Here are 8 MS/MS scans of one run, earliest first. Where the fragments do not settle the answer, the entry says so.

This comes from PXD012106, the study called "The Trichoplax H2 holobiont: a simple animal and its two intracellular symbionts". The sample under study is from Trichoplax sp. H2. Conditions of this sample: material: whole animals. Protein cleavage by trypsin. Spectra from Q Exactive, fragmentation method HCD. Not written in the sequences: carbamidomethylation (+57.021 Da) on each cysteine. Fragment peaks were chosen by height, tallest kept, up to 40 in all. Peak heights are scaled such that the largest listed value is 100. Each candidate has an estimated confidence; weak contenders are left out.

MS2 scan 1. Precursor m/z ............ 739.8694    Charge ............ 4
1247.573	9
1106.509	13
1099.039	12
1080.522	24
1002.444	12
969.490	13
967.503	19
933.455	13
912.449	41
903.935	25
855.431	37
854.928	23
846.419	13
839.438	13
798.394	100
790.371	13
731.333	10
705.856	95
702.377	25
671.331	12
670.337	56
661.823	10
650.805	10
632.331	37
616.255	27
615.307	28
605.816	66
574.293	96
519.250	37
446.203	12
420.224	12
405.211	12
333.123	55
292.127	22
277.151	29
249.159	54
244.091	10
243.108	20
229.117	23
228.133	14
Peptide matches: {"IYQNIQDGSLDLNAAESGVQHKPTNSR at M+1": "very strong, 98%"}
Ions assigned:
1247.573	9 b11
1106.509	13 n/a
1099.039	12 n/a
1080.522	24 n/a
1002.444	12 b9-NH3
969.490	13 n/a
967.503	19 y8
933.455	13 n/a
912.449	41 y17++
903.935	25 y17-NH3++
855.431	37 y16++ M+1
854.928	23 y16++
846.419	13 y16-NH3++
839.438	13 y7
798.394	100 y15++
790.371	13 n/a
731.333	10 n/a
705.856	95 y13++
702.377	25 y6
671.331	12 n/a
670.337	56 y12++
661.823	10 y12-NH3++
650.805	10 n/a
632.331	37 b5
616.255	27 n/a
615.307	28 b5-NH3
605.816	66 y11++
574.293	96 y5
519.250	37 b4
446.203	12 n/a
420.224	12 y7++
405.211	12 b3
333.123	55 n/a
292.127	22 internal-YQ
277.151	29 b2
249.159	54 a2
244.091	10 internal-QD
243.108	20 internal-QN
229.117	23 internal-LD
228.133	14 internal-NI

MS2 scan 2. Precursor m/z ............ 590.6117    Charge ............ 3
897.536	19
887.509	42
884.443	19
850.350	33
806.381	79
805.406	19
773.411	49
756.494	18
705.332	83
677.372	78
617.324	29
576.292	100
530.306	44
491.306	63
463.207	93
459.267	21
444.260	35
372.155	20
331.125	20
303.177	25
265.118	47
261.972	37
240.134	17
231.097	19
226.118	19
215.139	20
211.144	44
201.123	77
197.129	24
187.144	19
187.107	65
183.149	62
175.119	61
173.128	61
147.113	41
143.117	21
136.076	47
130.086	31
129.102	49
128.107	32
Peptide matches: {"VTN(+0.98)GFSGADLTEICQR at M+1": "strong, 90%"}
Ions assigned:
897.536	19 n/a
887.509	42 n/a
884.443	19 n/a
850.350	33 b9
806.381	79 y6
805.406	19 n/a
773.411	49 n/a
756.494	18 n/a
705.332	83 y5
677.372	78 n/a
617.324	29 n/a
576.292	100 y4
530.306	44 n/a
491.306	63 n/a
463.207	93 y3
459.267	21 n/a
444.260	35 n/a
372.155	20 n/a
331.125	20 internal-SGAD
303.177	25 y2
265.118	47 n/a
261.972	37 n/a
240.134	17 n/a
231.097	19 n/a
226.118	19 n/a
215.139	20 n/a
211.144	44 n/a
201.123	77 b2
197.129	24 n/a
187.144	19 n/a
187.107	65 n/a
183.149	62 n/a
175.119	61 y1
173.128	61 a2
147.113	41 n/a
143.117	21 n/a
136.076	47 n/a
130.086	31 n/a
129.102	49 n/a
128.107	32 n/a

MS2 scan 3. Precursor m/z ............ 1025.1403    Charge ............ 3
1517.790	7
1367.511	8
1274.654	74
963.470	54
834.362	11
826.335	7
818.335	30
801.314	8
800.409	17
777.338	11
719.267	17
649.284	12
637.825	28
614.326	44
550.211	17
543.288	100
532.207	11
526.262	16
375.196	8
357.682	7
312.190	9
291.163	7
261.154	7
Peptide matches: {"MDATANDVPSSYDVQGFPTIYWAPANNK at M+1": "strong, 90%"}
Ions assigned:
1517.790	7 n/a
1367.511	8 n/a
1274.654	74 y11
963.470	54 y8
834.362	11 n/a
826.335	7 n/a
818.335	30 b8
801.314	8 b8-NH3
800.409	17 y7
777.338	11 n/a
719.267	17 b7
649.284	12 internal-PSSYDV
637.825	28 y11++
614.326	44 y6
550.211	17 internal-PSSYD
543.288	100 y5
532.207	11 n/a
526.262	16 y5-NH3
375.196	8 y3
357.682	7 n/a
312.190	9 internal-PTI
291.163	7 n/a
261.154	7 y2

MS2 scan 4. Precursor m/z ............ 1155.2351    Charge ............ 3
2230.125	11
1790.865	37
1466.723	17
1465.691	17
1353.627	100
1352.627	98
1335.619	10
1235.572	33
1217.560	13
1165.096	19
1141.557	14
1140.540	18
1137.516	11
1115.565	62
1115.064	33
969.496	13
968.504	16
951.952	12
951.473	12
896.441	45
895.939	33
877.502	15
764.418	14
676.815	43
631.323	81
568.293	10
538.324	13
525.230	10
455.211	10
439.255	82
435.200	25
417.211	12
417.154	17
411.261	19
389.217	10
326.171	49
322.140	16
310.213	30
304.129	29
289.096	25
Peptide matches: {"YASICQQN(+0.98)GIVPIVEPEVIPDGDHSLPVCQK": "weak, 60%", "none of these": "weak, 40%"}
Ions assigned:
2230.125	11 n/a
1790.865	37 y16
1466.723	17 n/a
1465.691	17 n/a
1353.627	100 y12 M+1
1352.627	98 y12
1335.619	10 n/a
1235.572	33 b11
1217.560	13 b11-H2O
1165.096	19 n/a
1141.557	14 n/a
1140.540	18 y10
1137.516	11 n/a
1115.565	62 y20++ M+1
1115.064	33 y20++
969.496	13 n/a
968.504	16 y8
951.952	12 y17-NH3++
951.473	12 y8-NH3
896.441	45 y16++ M+1
895.939	33 y16++
877.502	15 n/a
764.418	14 n/a
676.815	43 y12++
631.323	81 y5
568.293	10 n/a
538.324	13 n/a
525.230	10 n/a
455.211	10 internal-VEPE
439.255	82 internal-PIVE
435.200	25 y3
417.211	12 b4-H2O
417.154	17 internal-CQQ
411.261	19 n/a
389.217	10 n/a
326.171	49 internal-VEP
322.140	16 b3
310.213	30 internal-IVP
304.129	29 b3-H2O
289.096	25 internal-CQ

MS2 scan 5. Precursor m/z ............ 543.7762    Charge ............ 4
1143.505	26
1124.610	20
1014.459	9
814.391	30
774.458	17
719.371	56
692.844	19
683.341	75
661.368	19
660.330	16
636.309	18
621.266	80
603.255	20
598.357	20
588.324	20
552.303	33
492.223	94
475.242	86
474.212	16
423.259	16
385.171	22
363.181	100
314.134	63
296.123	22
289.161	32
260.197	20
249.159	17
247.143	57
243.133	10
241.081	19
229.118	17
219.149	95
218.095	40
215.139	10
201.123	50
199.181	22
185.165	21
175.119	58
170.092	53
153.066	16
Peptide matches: {"FVVDLKDHVAPTDIEEGMR at M+1": "strong, 90%"}
Ions assigned:
1143.505	26 n/a
1124.610	20 b10
1014.459	9 n/a
814.391	30 n/a
774.458	17 n/a
719.371	56 b13++
692.844	19 n/a
683.341	75 n/a
661.368	19 n/a
660.330	16 n/a
636.309	18 n/a
621.266	80 y5
603.255	20 y5-H2O
598.357	20 n/a
588.324	20 n/a
552.303	33 n/a
492.223	94 y4
475.242	86 n/a
474.212	16 y4-H2O
423.259	16 n/a
385.171	22 internal-APTD
363.181	100 y3
314.134	63 internal-PTD
296.123	22 internal-PTD-H2O
289.161	32 n/a
260.197	20 n/a
249.159	17 n/a
247.143	57 b2
243.133	10 internal-IE
241.081	19 n/a
229.118	17 internal-DL
219.149	95 a2
218.095	40 n/a
215.139	10 internal-IE-CO
201.123	50 internal-DL-CO
199.181	22 n/a
185.165	21 n/a
175.119	58 y1
170.092	53 n/a
153.066	16 n/a

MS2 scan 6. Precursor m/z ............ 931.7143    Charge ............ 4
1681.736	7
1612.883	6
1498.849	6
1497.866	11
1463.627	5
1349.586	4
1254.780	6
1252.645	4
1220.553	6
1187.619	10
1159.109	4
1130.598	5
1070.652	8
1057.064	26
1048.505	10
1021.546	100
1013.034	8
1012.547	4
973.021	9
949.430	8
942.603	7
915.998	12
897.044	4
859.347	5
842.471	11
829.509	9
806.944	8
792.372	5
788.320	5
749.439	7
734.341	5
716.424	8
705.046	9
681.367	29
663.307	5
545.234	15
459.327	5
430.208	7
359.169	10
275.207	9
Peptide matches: {"AKYGQDATNVGDEGGFAPNFADGGEALQLLQEAIKK at M+1": "very strong, 99%"}
Ions assigned:
1681.736	7 b17
1612.883	6 y15
1498.849	6 n/a
1497.866	11 y14
1463.627	5 b15
1349.586	4 b13
1254.780	6 y11
1252.645	4 n/a
1220.553	6 b12
1187.619	10 y23++
1159.109	4 y22++
1130.598	5 y21++
1070.652	8 y9
1057.064	26 y20++
1048.505	10 b10
1021.546	100 y19++
1013.034	8 y19-NH3++
1012.547	4 y19-H2O++
973.021	9 y18++
949.430	8 b9
942.603	7 y8
915.998	12 y17++
897.044	4 n/a
859.347	5 n/a
842.471	11 y16++
829.509	9 y7
806.944	8 y15++
792.372	5 n/a
788.320	5 n/a
749.439	7 y14++
734.341	5 b7
716.424	8 y6
705.046	9 y20+++
681.367	29 y19+++
663.307	5 b6
545.234	15 internal-PNFAD
459.327	5 y4
430.208	7 internal-FAPN
359.169	10 internal-PNF
275.207	9 y2

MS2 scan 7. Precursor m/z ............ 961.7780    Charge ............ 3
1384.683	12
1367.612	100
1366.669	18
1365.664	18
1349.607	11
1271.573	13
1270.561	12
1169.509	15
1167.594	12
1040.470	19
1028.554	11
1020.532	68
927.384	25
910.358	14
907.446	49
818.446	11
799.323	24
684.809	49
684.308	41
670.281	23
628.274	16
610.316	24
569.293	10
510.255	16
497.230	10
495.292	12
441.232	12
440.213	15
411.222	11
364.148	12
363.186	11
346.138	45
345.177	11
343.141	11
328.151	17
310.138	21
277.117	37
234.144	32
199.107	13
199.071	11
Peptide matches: {"LGPGGLDPAEIFESMPTELQECFESK at M+2": "very strong, 99%"}
Ions assigned:
1384.683	12 n/a
1367.612	100 y11
1366.669	18 b14-H2O M+1
1365.664	18 b14-H2O
1349.607	11 y11-H2O
1271.573	13 y10 M+1
1270.561	12 y10
1169.509	15 y9
1167.594	12 b12
1040.470	19 y8
1028.554	11 n/a
1020.532	68 b11
927.384	25 y7
910.358	14 y7-NH3
907.446	49 b10
818.446	11 n/a
799.323	24 y6
684.809	49 y11++ M+1
684.308	41 y11++
670.281	23 y5
628.274	16 n/a
610.316	24 b7
569.293	10 internal-PTELQ
510.255	16 y4
497.230	10 n/a
495.292	12 b6
441.232	12 internal-PTEL
440.213	15 internal-PGGLD
411.222	11 internal-PAEI
364.148	12 internal-FES
363.186	11 y3
346.138	45 internal-FES-H2O
345.177	11 y3-H2O
343.141	11 n/a
328.151	17 internal-PTE
310.138	21 internal-PTE-H2O
277.117	37 internal-FE
234.144	32 y2
199.107	13 internal-PT
199.071	11 n/a

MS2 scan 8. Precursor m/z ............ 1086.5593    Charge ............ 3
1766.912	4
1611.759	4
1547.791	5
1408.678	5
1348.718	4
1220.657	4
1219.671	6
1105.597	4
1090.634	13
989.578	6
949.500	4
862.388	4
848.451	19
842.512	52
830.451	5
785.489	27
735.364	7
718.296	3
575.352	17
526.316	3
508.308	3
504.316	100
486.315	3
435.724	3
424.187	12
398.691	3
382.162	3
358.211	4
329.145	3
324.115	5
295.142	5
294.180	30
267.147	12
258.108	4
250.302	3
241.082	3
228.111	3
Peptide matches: {"FFEPTLITGVTSDMAVAQEETFGPLAPLFK at M+1": "very strong, 99%"}
Ions assigned:
1766.912	4 n/a
1611.759	4 n/a
1547.791	5 y14
1408.678	5 b13
1348.718	4 y12
1220.657	4 n/a
1219.671	6 y11
1105.597	4 b10
1090.634	13 y10
989.578	6 y9
949.500	4 b8
862.388	4 n/a
848.451	19 b7
842.512	52 y8
830.451	5 b7-H2O
785.489	27 y7
735.364	7 b6
718.296	3 n/a
575.352	17 y5
526.316	3 n/a
508.308	3 n/a
504.316	100 y4
486.315	3 n/a
435.724	3 n/a
424.187	12 b3
398.691	3 n/a
382.162	3 n/a
358.211	4 internal-PLF
329.145	3 internal-AQE
324.115	5 n/a
295.142	5 b2
294.180	30 y2
267.147	12 a2
258.108	4 internal-QE
250.302	3 n/a
241.082	3 n/a
228.111	3 n/a